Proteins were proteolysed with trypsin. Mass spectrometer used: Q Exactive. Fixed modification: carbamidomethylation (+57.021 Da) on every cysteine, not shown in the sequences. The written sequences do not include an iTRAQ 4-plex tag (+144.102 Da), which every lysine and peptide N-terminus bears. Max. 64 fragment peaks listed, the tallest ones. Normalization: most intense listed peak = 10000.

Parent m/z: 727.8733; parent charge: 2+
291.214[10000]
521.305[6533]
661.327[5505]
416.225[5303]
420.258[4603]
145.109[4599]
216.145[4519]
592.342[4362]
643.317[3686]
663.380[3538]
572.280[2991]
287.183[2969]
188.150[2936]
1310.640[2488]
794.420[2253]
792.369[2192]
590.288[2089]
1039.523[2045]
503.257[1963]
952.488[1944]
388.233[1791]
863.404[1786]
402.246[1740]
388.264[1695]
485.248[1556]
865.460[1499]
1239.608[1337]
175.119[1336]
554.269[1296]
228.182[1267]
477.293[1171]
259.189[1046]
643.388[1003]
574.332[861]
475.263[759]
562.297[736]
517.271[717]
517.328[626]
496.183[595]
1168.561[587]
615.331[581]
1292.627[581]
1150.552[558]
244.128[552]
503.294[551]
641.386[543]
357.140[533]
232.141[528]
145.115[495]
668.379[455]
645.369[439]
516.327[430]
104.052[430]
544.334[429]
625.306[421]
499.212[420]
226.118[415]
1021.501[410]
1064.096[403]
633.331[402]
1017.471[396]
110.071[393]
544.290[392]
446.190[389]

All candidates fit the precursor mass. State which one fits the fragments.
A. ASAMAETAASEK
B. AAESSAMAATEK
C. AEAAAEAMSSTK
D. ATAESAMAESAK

B, namely AAESSAMAATEK.

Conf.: very high, 99%
Fragment assignments: 291.214: y1, 420.258: y2, 521.305: y3, 592.342: y4, 663.380: y5, 794.420: y6, 865.460: y7, 952.488: y8, 1039.523: y9, 1168.561: y10, 1239.608: y11, 216.145: b1, 287.183: b2, 416.225: b3, 503.257: b4, 590.288: b5, 661.327: b6, 792.369: b7, 863.404: b8, 402.246: y2-H2O, 503.294: y3-H2O, 574.332: y4-H2O, 645.369: y5-H2O, 1021.501: y9-H2O, 1150.552: y10-H2O, 485.248: b4-H2O, 572.280: b5-H2O, 643.317: b6-H2O, 1017.471: b10-H2O, 188.150: a1, 259.189: a2, 388.233: a3, 475.263: a4, 562.297: a5, 633.331: a6, 226.118: int. AAT-H2O, 244.128: int. AAT, 104.052: immonium M, 145.109: intact tag